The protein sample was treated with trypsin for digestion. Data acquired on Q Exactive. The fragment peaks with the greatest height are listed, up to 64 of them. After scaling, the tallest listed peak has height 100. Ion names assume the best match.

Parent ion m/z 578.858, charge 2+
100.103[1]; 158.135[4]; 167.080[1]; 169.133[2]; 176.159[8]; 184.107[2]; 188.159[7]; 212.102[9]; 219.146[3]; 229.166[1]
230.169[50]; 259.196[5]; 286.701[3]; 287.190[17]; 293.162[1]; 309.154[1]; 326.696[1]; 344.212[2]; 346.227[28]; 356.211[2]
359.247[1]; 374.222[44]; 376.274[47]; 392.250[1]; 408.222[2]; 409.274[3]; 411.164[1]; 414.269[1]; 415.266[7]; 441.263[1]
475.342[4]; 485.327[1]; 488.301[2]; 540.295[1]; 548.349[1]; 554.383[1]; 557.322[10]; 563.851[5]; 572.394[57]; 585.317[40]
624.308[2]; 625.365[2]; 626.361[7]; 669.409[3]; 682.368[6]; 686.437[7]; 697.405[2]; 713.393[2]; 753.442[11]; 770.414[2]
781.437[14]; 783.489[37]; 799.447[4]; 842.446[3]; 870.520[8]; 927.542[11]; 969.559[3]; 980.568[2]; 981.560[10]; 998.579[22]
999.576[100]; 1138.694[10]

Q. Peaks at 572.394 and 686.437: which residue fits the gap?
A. The peaks are 114.043 apart, matching asparagine (N) with residue mass 114.043.

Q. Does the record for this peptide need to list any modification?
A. Yes. Mods: a TMT 6/10/11-plex tag on the N-terminus and a TMT 6/10/11-plex tag on K7.

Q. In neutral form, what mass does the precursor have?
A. (m/z − 1.00728) × 2 = 1155.701 Da.

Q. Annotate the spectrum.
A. 376.274 = y1 | 475.342 = y2 | 572.394 = y3 | 686.437 = y4 | 783.489 = y5 | 392.250 = y5++ | 870.520 = y6 | 287.190 = b1 | 374.222 = b2 | 585.317 = b4 | 682.368 = b5 | 781.437 = b6 | 359.247 = y1-NH3 | 554.383 = y3-H2O | 669.409 = y4-NH3 | 356.211 = b2-H2O | 259.196 = a1 | 346.227 = a2 | 557.322 = a4 | 753.442 = a6 | 184.107 = int PN-CO | 212.102 = int PN | 309.154 = int PNP | 408.222 = int PNPV | 230.169 = whole tag

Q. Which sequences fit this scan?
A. [TMT6plex]-GSPNPVK[TMT6plex] (99%)

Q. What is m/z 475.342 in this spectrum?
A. The identity of the m/z 475.342 peak is y2: the last 2 residues (VK), charge 1+.

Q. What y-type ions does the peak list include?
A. y1, y2, y3, y4, y5 and y6.